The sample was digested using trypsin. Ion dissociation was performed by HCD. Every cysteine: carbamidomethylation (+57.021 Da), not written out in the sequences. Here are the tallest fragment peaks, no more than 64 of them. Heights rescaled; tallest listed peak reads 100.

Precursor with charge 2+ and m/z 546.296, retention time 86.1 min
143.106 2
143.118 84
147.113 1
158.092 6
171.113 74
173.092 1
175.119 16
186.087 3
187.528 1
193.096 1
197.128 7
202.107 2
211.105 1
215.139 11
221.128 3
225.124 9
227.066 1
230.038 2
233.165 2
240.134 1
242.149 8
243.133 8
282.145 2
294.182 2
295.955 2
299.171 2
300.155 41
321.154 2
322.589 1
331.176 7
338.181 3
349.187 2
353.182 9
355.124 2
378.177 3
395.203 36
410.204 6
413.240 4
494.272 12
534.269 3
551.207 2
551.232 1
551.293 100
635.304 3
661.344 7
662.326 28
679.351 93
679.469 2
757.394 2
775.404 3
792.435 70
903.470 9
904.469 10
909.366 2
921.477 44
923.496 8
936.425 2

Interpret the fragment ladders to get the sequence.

For the precursor at m/z 546.296 in charge state 2+, the neutral mass is 1090.577 Da.

y ladder, read from the C-terminal end, beginning with water plus a proton (19.018):
y1 175.119: +156.101 = R
y2 338.181: +163.062 = Y
y3 395.203: +57.022 = G
y4 494.272: +99.069 = V
y5 551.293: +57.021 = G
y6 679.351: +128.058 = Q
y7 792.435: +113.084 = L/I
y8 921.477: +129.042 = E
From: last y ion; to: whole peptide (MH+); difference: 170.11 = a mass that would fit A + V, or G + L/I

The b series is read from the N-terminus and starts from a proton (1.007):
b2 171.113: +170.106 = a mass that would fit A + V, or G + L/I
b3 300.155: +129.042 = E
b4 413.240: +113.085 = L/I

The steps fix [170.106]ELQGVGYR, where a mass stands for residues that they leave open. Each L may be isoleucine.

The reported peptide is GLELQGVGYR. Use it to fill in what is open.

170.106: GL, 170.106 by calculation
The peptide's calculated mass is 1090.577 Da.

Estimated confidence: 99%
Peak identities: y5 (551.293), y6 (679.351), a2 (143.118), b2 (171.113), y7 (792.435), y8 (921.477), b3 (300.155), y3 (395.203), y6-NH3 (662.326), y1 (175.119), y4 (494.272), internal LE-CO (215.139), y8-H2O isotope (904.469), y8-H2O (903.470), internal LE-H2O (225.124), internal LQ (242.149), internal LE (243.133), y1-NH3 (158.092), b4 (413.240), y2 (338.181), y3-NH3 (378.177), y7-NH3 (775.404), y5-NH3 (534.269), internal QG (186.087), internal LQG (299.171), y2-NH3 (321.154), b3-H2O (282.145)